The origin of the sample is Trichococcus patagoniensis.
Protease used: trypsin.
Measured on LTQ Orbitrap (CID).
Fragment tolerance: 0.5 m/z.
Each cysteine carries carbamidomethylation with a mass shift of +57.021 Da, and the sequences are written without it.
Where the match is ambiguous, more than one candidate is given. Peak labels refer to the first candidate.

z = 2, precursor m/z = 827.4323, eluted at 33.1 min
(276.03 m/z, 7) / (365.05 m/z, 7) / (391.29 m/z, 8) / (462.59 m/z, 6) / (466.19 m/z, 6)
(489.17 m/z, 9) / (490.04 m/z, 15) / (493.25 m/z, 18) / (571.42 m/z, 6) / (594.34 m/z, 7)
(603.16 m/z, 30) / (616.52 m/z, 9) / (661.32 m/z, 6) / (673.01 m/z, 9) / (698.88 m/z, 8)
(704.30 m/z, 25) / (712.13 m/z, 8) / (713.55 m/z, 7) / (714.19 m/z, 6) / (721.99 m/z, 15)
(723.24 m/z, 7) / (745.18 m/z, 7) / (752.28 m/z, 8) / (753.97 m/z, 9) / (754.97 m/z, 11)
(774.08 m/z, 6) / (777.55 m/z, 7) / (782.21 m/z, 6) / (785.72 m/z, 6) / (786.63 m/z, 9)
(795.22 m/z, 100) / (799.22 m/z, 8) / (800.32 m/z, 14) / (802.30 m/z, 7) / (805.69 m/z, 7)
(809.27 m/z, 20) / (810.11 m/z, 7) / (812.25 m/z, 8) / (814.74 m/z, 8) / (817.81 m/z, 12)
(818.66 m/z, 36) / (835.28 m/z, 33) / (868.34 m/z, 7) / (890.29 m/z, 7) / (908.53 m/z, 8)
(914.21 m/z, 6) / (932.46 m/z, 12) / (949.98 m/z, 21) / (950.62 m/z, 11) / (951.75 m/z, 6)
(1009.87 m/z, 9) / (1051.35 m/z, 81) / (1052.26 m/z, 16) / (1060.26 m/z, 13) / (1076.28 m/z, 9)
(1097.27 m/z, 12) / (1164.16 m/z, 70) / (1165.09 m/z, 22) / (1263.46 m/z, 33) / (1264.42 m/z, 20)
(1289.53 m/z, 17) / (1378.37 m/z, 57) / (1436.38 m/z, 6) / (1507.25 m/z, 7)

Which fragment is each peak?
[(365.05, "y(3) +FAK"), (493.25, "y(5) +GA"), (594.34, "y(6) +T"), (721.99, "y(7) +Q"), (835.28, "y(8) +I"), (950.62, "y(9) +D"), (1051.35, "y(10) +T"), (1164.16, "y(11) +L"), (1263.46, "y(12) +V"), (1378.37, "y(13) +D"), (753.97, "y(14) 2+ +K"), (276.03, "b(2) +M(ox)K"), (490.04, "b(4) +DV"), (603.16, "b(5) +L"), (704.30, "b(6) +T"), (932.46, "b(8) +DI"), (1060.26, "b(9) +Q"), (1289.53, "b(12) +TGA"), (1436.38, "b(13) +F"), (802.30, "b(7)-NH3"), (914.21, "b(8)-H2O"), (818.66, "p-H2O 2+"), (951.75, "y(9) 13C"), (1052.26, "y(10) 13C"), (1165.09, "y(11) 13C"), (1264.42, "y(12) 13C")]

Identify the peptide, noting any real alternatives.
M(ox)KDVLTDIQTGAFAK - 99%

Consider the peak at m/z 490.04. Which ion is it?
At m/z 490.04: b(4), corresponding to the first 4 residues (MKDV), charge 1+.